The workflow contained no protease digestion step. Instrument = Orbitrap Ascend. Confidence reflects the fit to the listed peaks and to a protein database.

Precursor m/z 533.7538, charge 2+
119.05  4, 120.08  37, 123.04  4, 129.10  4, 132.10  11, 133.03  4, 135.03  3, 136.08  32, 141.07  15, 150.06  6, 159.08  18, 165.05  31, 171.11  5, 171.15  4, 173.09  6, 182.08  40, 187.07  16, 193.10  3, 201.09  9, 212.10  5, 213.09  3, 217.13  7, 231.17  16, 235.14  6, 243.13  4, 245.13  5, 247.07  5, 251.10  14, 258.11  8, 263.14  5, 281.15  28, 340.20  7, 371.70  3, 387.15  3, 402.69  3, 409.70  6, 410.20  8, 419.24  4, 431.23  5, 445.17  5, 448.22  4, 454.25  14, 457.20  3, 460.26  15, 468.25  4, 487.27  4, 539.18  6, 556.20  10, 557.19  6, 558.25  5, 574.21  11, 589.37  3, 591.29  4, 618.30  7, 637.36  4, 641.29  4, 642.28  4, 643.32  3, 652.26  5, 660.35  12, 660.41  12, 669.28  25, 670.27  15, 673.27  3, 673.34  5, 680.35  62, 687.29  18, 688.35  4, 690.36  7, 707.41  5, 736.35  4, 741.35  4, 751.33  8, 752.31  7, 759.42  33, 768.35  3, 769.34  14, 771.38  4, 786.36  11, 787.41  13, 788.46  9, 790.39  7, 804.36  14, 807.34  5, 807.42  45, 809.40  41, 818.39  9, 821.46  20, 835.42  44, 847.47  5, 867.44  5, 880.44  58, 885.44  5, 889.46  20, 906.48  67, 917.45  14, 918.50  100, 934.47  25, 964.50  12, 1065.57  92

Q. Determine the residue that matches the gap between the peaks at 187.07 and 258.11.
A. The residue mass of alanine (A) is 71.04, which matches the gap of 71.04.

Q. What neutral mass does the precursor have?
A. It comes to 1065.493 Da, via (m/z − 1.00728) × 2.

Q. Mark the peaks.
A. 150.06 [y1] | 263.14 [y2] | 419.24 [y3] | 680.35 [y5] | 809.40 [y6] | 880.44 [y7] | 187.07 [b2] | 258.11 [b3] | 387.15 [b4] | 804.36 [b7] | 402.69 [b7²⁺] | 917.45 [b8] | 159.08 [a2] | 889.46 [a8] | 120.08 [imm(F)]

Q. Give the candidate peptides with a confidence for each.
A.
1. GEAEFNRIM (99%)
Further peaks fit a co-eluting peptide: FPNKQGYVL, 2+, precursor 533.29. Ions: 132.10 [y1] | 231.17 [y2] | 245.13 [b2] | 487.27 [b4] | 707.41 [y6] | 821.46 [y7] | 835.42 [b7] | 918.50 [y8] | 934.47 [b8]